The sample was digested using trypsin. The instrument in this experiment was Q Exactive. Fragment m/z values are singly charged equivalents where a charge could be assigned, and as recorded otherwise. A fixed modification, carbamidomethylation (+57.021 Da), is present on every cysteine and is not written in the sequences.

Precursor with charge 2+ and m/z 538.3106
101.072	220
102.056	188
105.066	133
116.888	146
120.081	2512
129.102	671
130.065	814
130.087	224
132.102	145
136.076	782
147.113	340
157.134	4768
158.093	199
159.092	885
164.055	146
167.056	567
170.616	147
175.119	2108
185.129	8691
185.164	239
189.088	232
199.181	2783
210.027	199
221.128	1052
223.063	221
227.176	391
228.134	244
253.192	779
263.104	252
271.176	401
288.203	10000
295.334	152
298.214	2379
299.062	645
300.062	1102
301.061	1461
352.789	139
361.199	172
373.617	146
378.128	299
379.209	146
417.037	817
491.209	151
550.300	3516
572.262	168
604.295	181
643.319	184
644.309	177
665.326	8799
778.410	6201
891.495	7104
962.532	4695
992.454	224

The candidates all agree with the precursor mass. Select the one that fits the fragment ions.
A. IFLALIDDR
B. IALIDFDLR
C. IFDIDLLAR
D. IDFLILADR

B, that is, IALIDFDLR.

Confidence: almost certain, 99%
Matched peaks: 175.119 y(1), 288.203 y(2), 550.300 y(4), 665.326 y(5), 778.410 y(6), 891.495 y(7), 962.532 y(8), 185.129 b(2), 298.214 b(3), 158.093 y(1)-NH3, 271.176 y(2)-NH3, 157.134 a(2), 199.181 internal LI-CO, 227.176 internal LI, 263.104 internal DF, 378.128 internal DFD, 120.081 immonium F